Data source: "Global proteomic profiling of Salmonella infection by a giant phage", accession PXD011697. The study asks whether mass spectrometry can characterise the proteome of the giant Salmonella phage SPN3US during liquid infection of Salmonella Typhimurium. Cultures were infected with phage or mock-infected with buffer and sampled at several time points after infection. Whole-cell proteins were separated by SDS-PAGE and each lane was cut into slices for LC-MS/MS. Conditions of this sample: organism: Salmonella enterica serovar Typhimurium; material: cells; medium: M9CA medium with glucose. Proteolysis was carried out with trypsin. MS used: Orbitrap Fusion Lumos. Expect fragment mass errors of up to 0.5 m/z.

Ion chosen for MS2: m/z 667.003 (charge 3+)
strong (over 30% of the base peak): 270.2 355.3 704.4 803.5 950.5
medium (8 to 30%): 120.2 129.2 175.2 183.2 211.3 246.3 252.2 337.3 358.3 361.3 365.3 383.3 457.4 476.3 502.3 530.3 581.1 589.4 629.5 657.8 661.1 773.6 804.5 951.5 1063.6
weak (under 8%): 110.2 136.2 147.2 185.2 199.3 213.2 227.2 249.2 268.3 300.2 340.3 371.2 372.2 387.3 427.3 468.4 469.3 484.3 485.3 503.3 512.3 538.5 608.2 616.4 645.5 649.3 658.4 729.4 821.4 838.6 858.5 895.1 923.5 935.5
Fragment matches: 110.2 is immonium H, 120.2 is immonium F, 129.2 is y1-H2O, 147.2 is y1, 183.2 is a2, 211.3 is b2, 365.3 is y6^2, 469.3 is y4, 616.4 is y5, 629.5 is y16^3, 661.1 is p-H2O^3, 729.4 is y6, 838.6 is y14^2, 858.5 is y7, 895.1 is y15^2, 923.5 is b8
ID: LPLEQINDAFELM(+15.99)HQGK
Conf.: very high, 99%
Also possible: none in contention
Modifications: oxidation on M13; Formula: C88H139N23O28S; Theoretical neutral mass: 1997.9881 Da; Explained intensity: 18%; Backbone bonds with an ion: 9 of 16; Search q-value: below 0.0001; Stretches of unproven order: E4-D8, A9-F10, H14-G16